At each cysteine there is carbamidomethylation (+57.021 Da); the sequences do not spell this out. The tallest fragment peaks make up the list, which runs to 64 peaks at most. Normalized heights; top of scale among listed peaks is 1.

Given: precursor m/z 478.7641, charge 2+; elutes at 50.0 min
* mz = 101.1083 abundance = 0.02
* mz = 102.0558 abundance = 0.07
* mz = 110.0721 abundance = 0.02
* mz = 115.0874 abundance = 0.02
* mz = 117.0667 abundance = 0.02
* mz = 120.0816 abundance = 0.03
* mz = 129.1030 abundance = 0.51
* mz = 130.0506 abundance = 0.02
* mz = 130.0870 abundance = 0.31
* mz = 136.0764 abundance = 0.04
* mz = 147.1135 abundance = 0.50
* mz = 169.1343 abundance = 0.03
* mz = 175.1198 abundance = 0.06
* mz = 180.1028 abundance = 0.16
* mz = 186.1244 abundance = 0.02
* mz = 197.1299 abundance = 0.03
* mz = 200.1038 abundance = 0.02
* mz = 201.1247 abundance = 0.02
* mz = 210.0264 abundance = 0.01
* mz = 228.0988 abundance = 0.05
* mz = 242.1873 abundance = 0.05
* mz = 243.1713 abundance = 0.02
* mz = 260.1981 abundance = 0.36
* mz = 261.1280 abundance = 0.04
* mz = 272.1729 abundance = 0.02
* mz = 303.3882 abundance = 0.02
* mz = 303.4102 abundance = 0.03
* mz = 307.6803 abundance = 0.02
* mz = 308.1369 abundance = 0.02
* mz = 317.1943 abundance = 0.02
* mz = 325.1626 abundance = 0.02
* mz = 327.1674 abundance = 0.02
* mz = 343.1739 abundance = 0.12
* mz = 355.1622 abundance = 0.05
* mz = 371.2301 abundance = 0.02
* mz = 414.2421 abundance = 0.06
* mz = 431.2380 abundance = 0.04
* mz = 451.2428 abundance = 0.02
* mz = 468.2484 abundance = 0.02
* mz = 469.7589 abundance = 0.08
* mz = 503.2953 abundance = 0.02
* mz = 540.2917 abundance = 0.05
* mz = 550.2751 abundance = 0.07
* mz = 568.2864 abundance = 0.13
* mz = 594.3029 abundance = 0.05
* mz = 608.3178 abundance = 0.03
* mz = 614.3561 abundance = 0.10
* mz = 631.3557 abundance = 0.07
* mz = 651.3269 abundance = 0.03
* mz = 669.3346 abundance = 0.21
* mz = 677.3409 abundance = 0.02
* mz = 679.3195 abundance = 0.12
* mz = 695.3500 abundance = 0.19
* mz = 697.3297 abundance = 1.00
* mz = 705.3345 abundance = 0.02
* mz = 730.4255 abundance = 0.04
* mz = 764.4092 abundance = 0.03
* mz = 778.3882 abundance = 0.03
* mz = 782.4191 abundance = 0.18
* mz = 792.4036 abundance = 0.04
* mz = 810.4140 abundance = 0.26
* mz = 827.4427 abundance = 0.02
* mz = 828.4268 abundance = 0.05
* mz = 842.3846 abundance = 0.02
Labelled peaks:
mz,ion
147.1135,y(1)
260.1981,y(2)
614.3561,y(6)
307.6803,y(6)++
414.2421,y(8)++
343.1739,b(3)
568.2864,b(6)
697.3297,b(7)
810.4140,b(8)
129.1030,y(1)-H2O
130.0870,y(1)-NH3
242.1873,y(2)-H2O
243.1713,y(2)-NH3
371.2301,y(3)-H2O
325.1626,b(3)-H2O
550.2751,b(6)-H2O
679.3195,b(7)-H2O
792.4036,b(8)-H2O
102.0558,a(1)
540.2917,a(6)
669.3346,a(7)
782.4191,a(8)
469.7589,precursor-H2O++
355.1622,internal-PGAE
468.2484,internal-PGAEL
101.1083,imm K
Leading candidate: EGRPGAELK
Est. probability: 99%
PTMs: none | Monoisotopic mass: 955.5087 Da | Mass error: +5.2 ppm | Bond coverage: 5 of 8 | Observed mass: 955.514 Da | Termini: one end was not made by the enzyme

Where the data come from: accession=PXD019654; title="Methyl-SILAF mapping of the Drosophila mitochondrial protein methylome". organism=Drosophila melanogaster. Protein cleavage by trypsin. Fragmentation was carried out by HCD.